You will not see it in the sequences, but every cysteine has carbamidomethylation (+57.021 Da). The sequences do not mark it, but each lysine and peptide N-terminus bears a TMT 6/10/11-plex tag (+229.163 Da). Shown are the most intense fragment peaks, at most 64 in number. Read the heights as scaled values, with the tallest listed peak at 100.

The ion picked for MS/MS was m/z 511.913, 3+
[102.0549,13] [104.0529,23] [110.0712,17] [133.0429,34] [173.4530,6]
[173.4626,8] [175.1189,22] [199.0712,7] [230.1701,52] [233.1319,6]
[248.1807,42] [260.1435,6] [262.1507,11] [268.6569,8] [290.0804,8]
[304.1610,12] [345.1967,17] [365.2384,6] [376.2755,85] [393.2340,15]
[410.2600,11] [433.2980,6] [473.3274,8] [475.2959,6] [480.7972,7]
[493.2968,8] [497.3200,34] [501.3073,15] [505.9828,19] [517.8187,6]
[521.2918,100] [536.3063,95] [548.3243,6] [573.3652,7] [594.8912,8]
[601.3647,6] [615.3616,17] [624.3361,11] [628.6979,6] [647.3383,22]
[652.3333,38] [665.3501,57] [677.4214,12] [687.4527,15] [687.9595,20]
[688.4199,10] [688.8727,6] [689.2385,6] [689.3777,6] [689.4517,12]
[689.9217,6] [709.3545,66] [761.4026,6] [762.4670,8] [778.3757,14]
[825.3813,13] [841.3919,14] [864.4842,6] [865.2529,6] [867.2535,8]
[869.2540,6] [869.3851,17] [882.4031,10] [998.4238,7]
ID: YQMGCECK (near certain)
Elemental formula: C58[13C]8H106N14[15N]2O19S3 | Theoretical neutral mass: 1532.7191 Da | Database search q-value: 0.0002 | Protein match: Metalloproteinase inhibitor 2 (TIMP2, P16035) | Protein positions: 148-155 | Species: Homo sapiens | Residues the ladder does not order: none
Fragment matches:
- 521.2918: b2
- 536.3063: y2
- 376.2755: y1
- 709.3545: b4
- 665.3501: y3
- 230.1701: whole tag
- 652.3333: b3
- 133.0429: Imm-C(cam)
- 104.0529: Imm-M
- 647.3383: y3-H2O
- 869.3851: b5
- 393.2340: b1
- 841.3919: a5
- 825.3813: y4
- 102.0549: Imm-E
- 624.3361: a3
- 882.4031: y5
- 493.2968: a2
- 290.0804: int. CE
- 268.6569: y2++
- 998.4238: b6
- 365.2384: a1
- 260.1435: y2-NH3++

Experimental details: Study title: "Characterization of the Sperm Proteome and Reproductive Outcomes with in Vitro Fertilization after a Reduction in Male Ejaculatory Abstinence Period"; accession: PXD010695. Biological source: Homo sapiens. Sample conditions: material: sperm from semen; clinical group: normal. Digestion was done with trypsin. Instrument: Orbitrap Fusion; fragmentation: HCD.